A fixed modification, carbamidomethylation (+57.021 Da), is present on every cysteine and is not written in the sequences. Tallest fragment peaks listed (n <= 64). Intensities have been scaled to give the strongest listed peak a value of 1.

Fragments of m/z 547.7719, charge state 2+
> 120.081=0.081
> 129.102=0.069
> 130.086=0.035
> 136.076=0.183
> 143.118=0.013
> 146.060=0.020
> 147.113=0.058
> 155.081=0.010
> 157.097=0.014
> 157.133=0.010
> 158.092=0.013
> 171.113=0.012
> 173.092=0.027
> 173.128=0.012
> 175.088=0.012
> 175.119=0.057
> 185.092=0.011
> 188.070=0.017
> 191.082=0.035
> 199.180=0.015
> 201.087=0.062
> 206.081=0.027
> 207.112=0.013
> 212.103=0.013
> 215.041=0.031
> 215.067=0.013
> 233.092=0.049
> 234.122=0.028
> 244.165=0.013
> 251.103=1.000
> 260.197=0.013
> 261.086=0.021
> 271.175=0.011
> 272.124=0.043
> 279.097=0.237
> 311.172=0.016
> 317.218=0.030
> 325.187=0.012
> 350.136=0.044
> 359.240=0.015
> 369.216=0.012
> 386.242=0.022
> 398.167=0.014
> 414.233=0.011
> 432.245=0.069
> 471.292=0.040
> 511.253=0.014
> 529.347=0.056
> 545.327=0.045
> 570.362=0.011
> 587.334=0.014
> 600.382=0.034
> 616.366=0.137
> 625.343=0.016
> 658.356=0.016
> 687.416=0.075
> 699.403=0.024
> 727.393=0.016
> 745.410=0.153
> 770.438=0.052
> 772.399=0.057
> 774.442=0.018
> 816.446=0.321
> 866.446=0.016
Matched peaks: 147.113 y1+ +K | 260.197 y2+ +I | 317.218 y3+ +G | 432.245 y4+ +S(fo) | 545.327 y5+ +I | 616.366 y6+ +A | 745.410 y7+ +E | 816.446 y8+ +A | 279.097 b2+ +DY | 350.136 b3+ +A | 129.102 y1-H2O+ | 130.086 y1-NH3+ | 414.233 y4-H2O+ | 727.393 y7-H2O+ | 261.086 b2-H2O+ | 251.103 a2+ | 143.118 internal-GI-CO | 171.113 internal-GI | 173.092 internal-AE-CO | 201.087 internal-AE | 272.124 internal-AEA | 136.076 Imm-Y
Top hit: DYAEAIS(fo)GIK
Confidence in the match: very likely
Modified residues: formylation on S7
Precursor mass error: +0.1 ppm
Explained intensity: 71%
Cleavages seen: 8 of 9
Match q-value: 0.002
From protein: ribulose-phosphate 3-epimerase (LOC100826802, I1H9A1)
Location: 255-264
Order not shown by the fragments: D1-Y2

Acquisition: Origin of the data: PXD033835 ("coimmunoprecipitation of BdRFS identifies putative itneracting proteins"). The biological source of the sample is Brachypodium distachyon. Conditions of this sample: material: leaf; health: healthy; extract: co-immunoprecipitation eluate, in-gel trypsin digest. The enzyme used for digestion was trypsin. MS instrument: Q Exactive HF. Peaks come from MaxQuant's processed lists, in which most multiply charged fragments are given as 1+.